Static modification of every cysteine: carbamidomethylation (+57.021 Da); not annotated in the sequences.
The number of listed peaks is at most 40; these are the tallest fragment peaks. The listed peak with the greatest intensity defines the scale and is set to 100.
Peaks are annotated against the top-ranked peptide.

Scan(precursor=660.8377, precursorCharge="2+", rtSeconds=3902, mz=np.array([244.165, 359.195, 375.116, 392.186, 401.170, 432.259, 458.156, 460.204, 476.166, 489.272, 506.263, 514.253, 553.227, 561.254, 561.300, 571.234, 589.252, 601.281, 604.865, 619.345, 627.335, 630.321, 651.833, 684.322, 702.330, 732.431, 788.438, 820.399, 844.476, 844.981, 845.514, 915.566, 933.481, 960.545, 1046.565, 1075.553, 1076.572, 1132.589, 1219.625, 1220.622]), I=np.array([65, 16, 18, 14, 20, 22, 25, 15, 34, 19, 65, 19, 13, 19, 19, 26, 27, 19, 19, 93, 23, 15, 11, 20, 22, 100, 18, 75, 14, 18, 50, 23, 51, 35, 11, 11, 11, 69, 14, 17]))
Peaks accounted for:
- y(2), 244.165
- y(3), 359.195
- internal SGDD, 375.116
- internal GDDI, 401.170
- b(5)-H2O, 458.156
- b(5), 476.166
- internal LIFD, 489.272
- y(4), 506.263
- a(6), 561.254
- b(6)-H2O, 571.234
- b(6), 589.252
- y(5), 619.345
- precursor-H2O^2, 651.833
- b(7)-H2O, 684.322
- b(7), 702.330
- y(6), 732.431
- y(7), 845.514
- y(8), 960.545
- y(9), 1075.553
- y(10), 1132.589
- y(11), 1219.625
- y(11) 13C, 1220.622
Candidate peptides:
1. TSGDDILIFDPK (confidence 0.99)
Modified residues: none | Chemical formula: C59H93N13O21 | Theoretical neutral mass: 1319.6609 Da | Precursor error: -0.0 ppm | Intensity explained: 66% | Backbone bonds with an ion: 10 of 11 | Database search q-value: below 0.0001 | Neutral mass: 1319.661 Da

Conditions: Sample species: Adineta vaga. Bdelloid rotifer Adineta vaga was exposed to X-ray radiation and its soluble proteome was compared with non-irradiated animals at several times after irradiation. The aim was to find proteins induced by ionizing radiation, such as a horizontally acquired DNA ligase. Cleavage enzyme: trypsin. Acquired on timsTOF Pro.